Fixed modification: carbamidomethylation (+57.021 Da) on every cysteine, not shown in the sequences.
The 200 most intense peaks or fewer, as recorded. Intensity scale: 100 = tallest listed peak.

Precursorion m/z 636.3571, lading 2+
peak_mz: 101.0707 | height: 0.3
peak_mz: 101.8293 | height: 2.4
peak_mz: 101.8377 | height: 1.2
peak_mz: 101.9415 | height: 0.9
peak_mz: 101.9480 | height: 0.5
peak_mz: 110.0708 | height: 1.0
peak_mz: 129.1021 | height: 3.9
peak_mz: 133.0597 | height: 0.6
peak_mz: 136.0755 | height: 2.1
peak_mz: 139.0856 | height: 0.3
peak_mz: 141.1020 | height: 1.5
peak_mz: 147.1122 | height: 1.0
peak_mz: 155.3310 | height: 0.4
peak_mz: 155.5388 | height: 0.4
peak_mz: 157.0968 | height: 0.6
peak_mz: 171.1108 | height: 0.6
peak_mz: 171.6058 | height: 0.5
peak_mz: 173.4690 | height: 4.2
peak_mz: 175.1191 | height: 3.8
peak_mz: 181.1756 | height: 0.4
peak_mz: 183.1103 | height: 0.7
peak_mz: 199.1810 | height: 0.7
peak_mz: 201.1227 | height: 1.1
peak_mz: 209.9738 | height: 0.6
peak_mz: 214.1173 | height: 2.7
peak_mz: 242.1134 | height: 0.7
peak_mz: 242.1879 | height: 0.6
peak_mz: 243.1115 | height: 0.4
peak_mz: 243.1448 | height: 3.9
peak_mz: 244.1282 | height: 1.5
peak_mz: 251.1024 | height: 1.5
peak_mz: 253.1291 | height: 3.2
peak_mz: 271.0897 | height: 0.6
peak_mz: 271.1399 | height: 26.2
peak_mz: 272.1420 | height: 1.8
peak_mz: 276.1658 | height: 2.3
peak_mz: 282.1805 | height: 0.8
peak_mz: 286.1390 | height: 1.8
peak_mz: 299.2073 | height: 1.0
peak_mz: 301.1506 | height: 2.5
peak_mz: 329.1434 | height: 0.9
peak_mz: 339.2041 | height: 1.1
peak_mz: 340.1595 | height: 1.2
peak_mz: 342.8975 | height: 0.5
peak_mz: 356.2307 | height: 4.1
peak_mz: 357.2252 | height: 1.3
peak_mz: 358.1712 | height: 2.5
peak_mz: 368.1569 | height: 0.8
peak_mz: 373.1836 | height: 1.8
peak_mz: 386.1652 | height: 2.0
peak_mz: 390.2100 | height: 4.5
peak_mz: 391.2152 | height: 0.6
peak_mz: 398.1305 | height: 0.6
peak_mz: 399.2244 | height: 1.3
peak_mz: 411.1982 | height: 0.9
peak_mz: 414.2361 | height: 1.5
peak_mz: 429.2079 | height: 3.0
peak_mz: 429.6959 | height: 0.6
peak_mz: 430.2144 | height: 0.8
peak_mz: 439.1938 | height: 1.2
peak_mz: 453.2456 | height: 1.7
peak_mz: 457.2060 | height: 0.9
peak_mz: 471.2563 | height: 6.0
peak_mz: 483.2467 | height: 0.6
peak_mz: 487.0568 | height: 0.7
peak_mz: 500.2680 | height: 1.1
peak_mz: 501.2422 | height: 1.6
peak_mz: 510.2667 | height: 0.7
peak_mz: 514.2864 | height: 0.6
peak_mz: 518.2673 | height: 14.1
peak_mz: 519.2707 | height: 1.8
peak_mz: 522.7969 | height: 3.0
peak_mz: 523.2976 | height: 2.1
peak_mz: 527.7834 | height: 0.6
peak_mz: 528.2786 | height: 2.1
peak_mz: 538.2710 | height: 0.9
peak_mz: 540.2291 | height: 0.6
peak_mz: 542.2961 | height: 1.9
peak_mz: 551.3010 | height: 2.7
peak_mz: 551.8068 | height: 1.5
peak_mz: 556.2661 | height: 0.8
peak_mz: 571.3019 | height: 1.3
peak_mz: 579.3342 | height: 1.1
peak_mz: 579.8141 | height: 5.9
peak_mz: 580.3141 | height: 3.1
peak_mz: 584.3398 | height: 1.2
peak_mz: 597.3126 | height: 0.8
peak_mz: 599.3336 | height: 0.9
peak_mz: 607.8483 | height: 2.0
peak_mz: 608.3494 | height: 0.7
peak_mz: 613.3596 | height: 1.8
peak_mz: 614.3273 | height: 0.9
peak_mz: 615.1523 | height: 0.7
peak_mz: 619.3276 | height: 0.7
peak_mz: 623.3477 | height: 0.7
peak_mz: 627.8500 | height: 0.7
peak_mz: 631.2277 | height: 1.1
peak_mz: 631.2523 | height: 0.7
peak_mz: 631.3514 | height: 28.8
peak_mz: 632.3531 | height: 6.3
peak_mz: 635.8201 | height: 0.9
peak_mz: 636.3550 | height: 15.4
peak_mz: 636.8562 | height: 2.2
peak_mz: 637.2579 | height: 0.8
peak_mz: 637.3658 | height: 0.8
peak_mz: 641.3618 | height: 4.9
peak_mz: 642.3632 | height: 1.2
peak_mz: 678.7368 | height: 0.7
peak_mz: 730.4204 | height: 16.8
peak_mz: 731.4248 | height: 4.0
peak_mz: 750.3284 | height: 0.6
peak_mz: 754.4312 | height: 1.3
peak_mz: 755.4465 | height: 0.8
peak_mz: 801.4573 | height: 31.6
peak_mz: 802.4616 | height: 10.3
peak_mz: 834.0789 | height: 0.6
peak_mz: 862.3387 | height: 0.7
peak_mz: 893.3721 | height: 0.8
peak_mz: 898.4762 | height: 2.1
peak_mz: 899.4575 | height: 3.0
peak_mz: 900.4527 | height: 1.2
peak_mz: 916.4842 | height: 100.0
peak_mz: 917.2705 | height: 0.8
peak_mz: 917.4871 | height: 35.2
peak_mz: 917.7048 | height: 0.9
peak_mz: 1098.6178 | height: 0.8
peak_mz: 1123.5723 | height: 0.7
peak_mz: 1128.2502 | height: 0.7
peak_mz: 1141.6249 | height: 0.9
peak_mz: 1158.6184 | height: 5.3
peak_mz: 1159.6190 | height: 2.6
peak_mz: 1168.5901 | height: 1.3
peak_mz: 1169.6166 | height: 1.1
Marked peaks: [(175.1191, "y1"), (276.1658, "y2"), (390.2100, "y3"), (518.2673, "y4"), (631.3514, "y5"), (730.4204, "y6"), (801.4573, "y7"), (916.4842, "y8"), (1158.6184, "y9"), (579.8141, "y9 2+"), (356.2307, "b2"), (471.2563, "b3"), (542.2961, "b4"), (641.3618, "b5"), (373.1836, "y3-NH3"), (501.2422, "y4-NH3"), (614.3273, "y5-NH3"), (898.4762, "y8-H2O"), (899.4575, "y8-NH3"), (571.3019, "y9-NH3 2+"), (339.2041, "b2-NH3"), (453.2456, "b3-H2O"), (623.3477, "b5-H2O"), (636.3550, "precursor 2+"), (171.1108, "int. AV"), (286.1390, "int. DAV"), (358.1712, "int. K(+114.04)D"), (399.2244, "int. DAVI"), (429.2079, "int. K(+114.04)DA"), (528.2786, "int. K(+114.04)DAV"), (101.0707, "imm. Q"), (391.2152, "y3 isotope"), (430.2144, "int. K(+114.04)DA isotope"), (519.2707, "y4 isotope"), (580.3141, "y9 2+ isotope"), (632.3531, "y5 isotope"), (636.8562, "precursor 2+ isotope"), (642.3632, "b5 isotope"), (731.4248, "y6 isotope"), (802.4616, "y7 isotope"), (900.4527, "y8-NH3 isotope"), (917.4871, "y8 isotope"), (1159.6190, "y9 isotope")]
Proposed peptide: LK(+114.04)DAVIQNTR
Confidence: 99%
Mods: a diglycine remnant of ubiquitin on K2
Molecular formula: C53H94N18O18
Calculated mass: 1270.6993 Da
Precursor error: +0.2 ppm
Intensity explained: 73%
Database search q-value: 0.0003
From protein: Long-chain fatty acid transport protein 5 (Slc27a5, Q4LDG0)
Location: 162-171
Species: Mus musculus
Order taken from the database: none

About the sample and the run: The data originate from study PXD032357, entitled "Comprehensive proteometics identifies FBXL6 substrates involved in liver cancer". The sample analysed here came from Mus musculus. Experimental condition: material: liver tissue; health: tumour-adjacent tissue. The digest was prepared with trypsin. Run on Orbitrap Fusion, fragmented with HCD.